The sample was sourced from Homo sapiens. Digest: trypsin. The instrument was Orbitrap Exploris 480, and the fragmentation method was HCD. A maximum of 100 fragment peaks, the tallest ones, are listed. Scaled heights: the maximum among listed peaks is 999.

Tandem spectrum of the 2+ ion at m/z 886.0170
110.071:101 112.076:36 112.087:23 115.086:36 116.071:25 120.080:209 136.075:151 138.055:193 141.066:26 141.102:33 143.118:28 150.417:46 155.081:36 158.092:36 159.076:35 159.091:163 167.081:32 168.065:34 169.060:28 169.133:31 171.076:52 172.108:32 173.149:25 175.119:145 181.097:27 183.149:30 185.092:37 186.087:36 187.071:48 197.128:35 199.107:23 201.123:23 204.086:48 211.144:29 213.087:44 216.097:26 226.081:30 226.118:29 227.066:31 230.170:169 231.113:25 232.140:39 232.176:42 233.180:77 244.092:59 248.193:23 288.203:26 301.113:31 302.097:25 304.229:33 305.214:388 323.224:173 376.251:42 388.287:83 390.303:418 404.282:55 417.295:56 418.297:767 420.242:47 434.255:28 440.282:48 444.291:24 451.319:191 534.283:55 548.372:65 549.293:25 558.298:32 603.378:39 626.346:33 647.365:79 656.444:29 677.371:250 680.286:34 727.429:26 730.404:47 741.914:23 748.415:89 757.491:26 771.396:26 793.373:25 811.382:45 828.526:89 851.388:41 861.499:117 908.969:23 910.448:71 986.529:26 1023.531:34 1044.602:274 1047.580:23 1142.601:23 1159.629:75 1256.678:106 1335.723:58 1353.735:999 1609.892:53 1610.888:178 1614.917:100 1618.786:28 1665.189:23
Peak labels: 1353.74 is y13; 418.30 is b1; 390.30 is a1; 305.21 is intact tag; 1044.60 is y10; 677.37 is y13(2+); 175.12 is y1; 1256.68 is y12; 828.53 is y8; 1159.63 is y11; 1335.72 is y13-H2O; 213.09 is int PD; 232.14 is y2; 185.09 is int PD-CO; 158.09 is y1-NH3; 656.44 is y6; 757.49 is y7; 727.43 is b4; 444.29 is y4; 112.09 is imm. R-NH3; 1142.60 is y11-NH3
Candidate: [+304.2071]-IPPDSEATLVLVGR
Match confidence: near certain
Competing matches: -
Calculated monoisotopic mass: 1770.0212 Da; Explained intensity: 47%; Bond coverage: 10 of 13; Taxon: Homo sapiens